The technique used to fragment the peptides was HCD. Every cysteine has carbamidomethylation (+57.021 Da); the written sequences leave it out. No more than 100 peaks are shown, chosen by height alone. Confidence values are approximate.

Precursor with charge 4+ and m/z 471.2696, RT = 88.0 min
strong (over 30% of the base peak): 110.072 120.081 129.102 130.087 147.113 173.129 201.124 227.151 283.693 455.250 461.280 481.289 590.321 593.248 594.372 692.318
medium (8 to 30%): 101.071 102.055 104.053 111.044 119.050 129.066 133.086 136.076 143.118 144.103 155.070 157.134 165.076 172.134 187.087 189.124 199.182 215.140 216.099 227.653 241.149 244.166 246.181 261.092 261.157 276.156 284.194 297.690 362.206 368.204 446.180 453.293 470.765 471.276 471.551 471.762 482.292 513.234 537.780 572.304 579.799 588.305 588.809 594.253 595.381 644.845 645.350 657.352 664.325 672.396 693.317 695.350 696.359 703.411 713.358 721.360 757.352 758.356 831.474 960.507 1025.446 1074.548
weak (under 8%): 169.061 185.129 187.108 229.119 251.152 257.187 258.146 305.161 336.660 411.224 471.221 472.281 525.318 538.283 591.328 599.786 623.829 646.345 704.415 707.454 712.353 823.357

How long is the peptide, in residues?
16 residues.

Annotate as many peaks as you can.
* 147.113 = y1
* 461.280 = y4
* 590.321 = y5
* 703.411 = y6
* 831.474 = y7
* 960.507 = y8
* 1074.548 = y9
* 537.780 = y9++
* 588.305 = y10++
* 644.845 = y11++
* 368.204 = b3
* 481.289 = b4
* 241.149 = b4++
* 594.372 = b5
* 297.690 = b5++
* 707.454 = b6
* 129.102 = y1-H2O
* 130.087 = y1-NH3
* 579.799 = y10-NH3++
* 453.293 = a4
* 101.071 = imm Q
* 102.055 = imm E
* 482.292 = b4 13C
* 538.283 = y9++ 13C
* 588.809 = y10++ 13C
* 591.328 = y5 13C
* 595.381 = b5 13C
* 645.350 = y11++ 13C
* 704.415 = y6 13C

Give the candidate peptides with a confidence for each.
- PRNILLTNEQLESARK | 0.98

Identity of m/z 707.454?
It is b6 at m/z 707.454: the first 6 residues (PRNILL), charge 1+.

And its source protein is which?
Sideroflexin-1 (SFXN1, Q9H9B4), residues 34 to 49.

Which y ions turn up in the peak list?
y1, y4, y5, y6, y7, y8, y9, y10 and y11.

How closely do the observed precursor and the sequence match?
By calculation the m/z is 471.2681, which means an error of +3.2 ppm.